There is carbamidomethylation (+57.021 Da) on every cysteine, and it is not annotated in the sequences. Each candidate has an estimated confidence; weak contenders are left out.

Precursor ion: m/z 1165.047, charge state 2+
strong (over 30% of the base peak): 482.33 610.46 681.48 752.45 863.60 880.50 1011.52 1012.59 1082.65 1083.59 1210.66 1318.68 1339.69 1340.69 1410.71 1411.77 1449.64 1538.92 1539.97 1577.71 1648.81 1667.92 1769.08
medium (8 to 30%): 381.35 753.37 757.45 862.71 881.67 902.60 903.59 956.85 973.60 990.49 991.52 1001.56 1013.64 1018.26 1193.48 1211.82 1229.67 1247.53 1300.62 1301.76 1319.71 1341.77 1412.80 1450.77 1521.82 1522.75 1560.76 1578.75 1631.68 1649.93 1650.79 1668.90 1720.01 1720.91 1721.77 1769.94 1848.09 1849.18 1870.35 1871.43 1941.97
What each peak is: y3 (381.35) | y4 (482.33) | y5 (610.46) | y6 (681.48) | y7 (752.45) | y8 (880.50) | y9 (1011.52) | y10 (1082.65) | y11 (1210.66) | y12 (1339.69) | y13 (1410.71) | y14 (1538.92) | y15 (1667.92) | y16 (1769.08) | b9 (990.49) | b11 (1247.53) | b12 (1318.68) | b13 (1449.64) | b14 (1577.71) | b15 (1648.81) | y14-NH3 (1521.82) | b8-NH3 (902.60) | b9-NH3 (973.60) | b11-H2O (1229.67) | b12-H2O (1300.62) | b14-NH3 (1560.76) | b15-NH3 (1631.68) | y7 13C (753.37) | y8 13C (881.67) | y9 13C (1012.59) | y10 13C (1083.59) | y11 13C (1211.82) | b12 13C (1319.71) | y12 13C (1340.69) | y13 13C (1411.77) | b13 13C (1450.77) | y14-NH3 13C (1522.75) | y14 13C (1539.97) | b14 13C (1578.75) | b15 13C (1649.93) | y15 13C (1668.90) | y16 13C (1769.94)
Candidates, best first:
* IQM[Oxidation]ATTEQAEQAMQAAQTAYK, 0.99
Calculated monoisotopic mass: 2328.0726 Da
Intensity explained: 79%
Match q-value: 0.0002
From protein: L-glutamate gamma-semialdehyde dehydrogenase (B9G79_12515, A0A1Z3NA48)
Position in protein: 525-545
Neutral mass: 2328.079 Da
Order not fixed by the main ion series: I1-T5, A19-K21

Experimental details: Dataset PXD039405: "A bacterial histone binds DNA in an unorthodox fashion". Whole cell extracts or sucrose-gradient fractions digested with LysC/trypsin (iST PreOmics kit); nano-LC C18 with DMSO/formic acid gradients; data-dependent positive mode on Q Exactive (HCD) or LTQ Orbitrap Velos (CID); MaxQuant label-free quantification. For digestion, trypsin was used. Fragmentation was done with CID. Fragment m/z values are accurate only to about 0.5.